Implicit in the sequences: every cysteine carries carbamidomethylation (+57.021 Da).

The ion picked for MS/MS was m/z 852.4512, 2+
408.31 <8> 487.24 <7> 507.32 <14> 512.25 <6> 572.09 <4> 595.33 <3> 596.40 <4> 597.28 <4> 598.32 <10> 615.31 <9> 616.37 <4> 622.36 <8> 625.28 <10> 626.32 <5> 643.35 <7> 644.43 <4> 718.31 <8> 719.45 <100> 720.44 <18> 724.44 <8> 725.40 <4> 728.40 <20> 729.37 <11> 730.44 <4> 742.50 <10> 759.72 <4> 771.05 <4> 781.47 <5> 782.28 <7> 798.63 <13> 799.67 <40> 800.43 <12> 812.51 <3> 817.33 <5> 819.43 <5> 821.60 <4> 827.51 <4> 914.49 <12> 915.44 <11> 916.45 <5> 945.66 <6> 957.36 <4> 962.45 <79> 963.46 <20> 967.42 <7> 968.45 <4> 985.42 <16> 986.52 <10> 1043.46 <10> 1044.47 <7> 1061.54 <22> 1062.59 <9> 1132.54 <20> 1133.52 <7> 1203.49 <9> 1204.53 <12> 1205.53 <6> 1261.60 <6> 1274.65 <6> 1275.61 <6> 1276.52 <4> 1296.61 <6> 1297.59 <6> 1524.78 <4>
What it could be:
- VLETEAVDQPDVVQR[Label:13C(6)] (0.99)
Molecular formula: C66[13C]6H120N20O27
Monoisotopic mass: 1702.8833 Da
Cleavages seen: 8 of 14
Source protein: Brefeldin A-inhibited guanine nucleotide-exchange protein 3 (ARFGEF3, Q5TH69)
Protein's organism: Homo sapiens
Observed mass: 1702.888 Da
Assignments: 408.31: y3, 507.32: y4, 615.31: a6, 622.36: y5, 625.28: b6-H2O, 643.35: b6, 644.43: b6 iso1, 719.45: y6, 720.44: y6 iso1, 724.44: b7-H2O, 725.40: b7-H2O iso1, 742.50: b7, 962.45: y8, 963.46: y8 iso1, 967.42: b9-H2O, 985.42: b9, 986.52: b9 iso1, 1043.46: y9-H2O, 1061.54: y9, 1062.59: y9 iso1, 1132.54: y10, 1133.52: y10 iso1, 1261.60: y11, 1296.61: b12

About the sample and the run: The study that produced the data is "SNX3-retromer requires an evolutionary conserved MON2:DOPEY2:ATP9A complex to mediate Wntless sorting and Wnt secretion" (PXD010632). The sample comes from Homo sapiens. The sample: strain: RPE-1; material: cell lysate; extract: GFP nanotrap immunoprecipitation; silac channels: GFP (light), GFP-SNX3 (medium), GFP-SNX12 (heavy). Protease: trypsin. Fragment spectra were generated by CID and measured on LTQ Orbitrap Velos. Expect fragment mass errors of up to 0.5 m/z.